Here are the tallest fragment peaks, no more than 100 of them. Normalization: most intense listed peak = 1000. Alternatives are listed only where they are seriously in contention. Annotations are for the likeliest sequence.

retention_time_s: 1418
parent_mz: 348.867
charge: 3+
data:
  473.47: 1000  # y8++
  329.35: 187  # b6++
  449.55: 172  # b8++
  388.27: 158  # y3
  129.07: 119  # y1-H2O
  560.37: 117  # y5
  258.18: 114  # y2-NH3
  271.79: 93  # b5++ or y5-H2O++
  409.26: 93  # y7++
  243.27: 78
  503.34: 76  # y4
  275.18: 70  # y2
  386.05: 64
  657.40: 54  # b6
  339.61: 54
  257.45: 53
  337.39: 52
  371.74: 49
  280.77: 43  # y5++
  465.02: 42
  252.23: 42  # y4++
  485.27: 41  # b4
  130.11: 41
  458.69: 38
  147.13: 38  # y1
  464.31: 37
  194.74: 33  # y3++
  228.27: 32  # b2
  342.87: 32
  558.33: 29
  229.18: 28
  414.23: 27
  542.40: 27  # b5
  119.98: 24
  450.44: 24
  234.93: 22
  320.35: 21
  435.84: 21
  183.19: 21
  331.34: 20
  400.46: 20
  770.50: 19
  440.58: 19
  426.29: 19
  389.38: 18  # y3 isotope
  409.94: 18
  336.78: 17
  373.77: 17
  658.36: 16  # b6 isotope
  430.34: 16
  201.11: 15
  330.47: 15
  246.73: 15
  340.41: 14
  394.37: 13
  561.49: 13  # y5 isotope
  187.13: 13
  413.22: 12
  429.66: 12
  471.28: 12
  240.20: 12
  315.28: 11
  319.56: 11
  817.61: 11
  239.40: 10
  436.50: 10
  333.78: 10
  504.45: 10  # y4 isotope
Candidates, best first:
* VKAWGDIQK: near certain, 99%
Modified residues: none
Share of listed intensity explained: 70%
Backbone bonds with an ion: 7 of 8
Precursor neutral mass: 1043.579 Da

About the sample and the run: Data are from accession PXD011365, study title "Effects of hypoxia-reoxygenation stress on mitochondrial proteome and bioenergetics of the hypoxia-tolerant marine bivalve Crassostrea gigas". Sample: Magallana gigas. Experimental condition: material: gill mitochondria. Cleavage enzyme: trypsin. Fragmentation mode: CID. Fragment masses are of low resolution, good to about 0.5 m/z.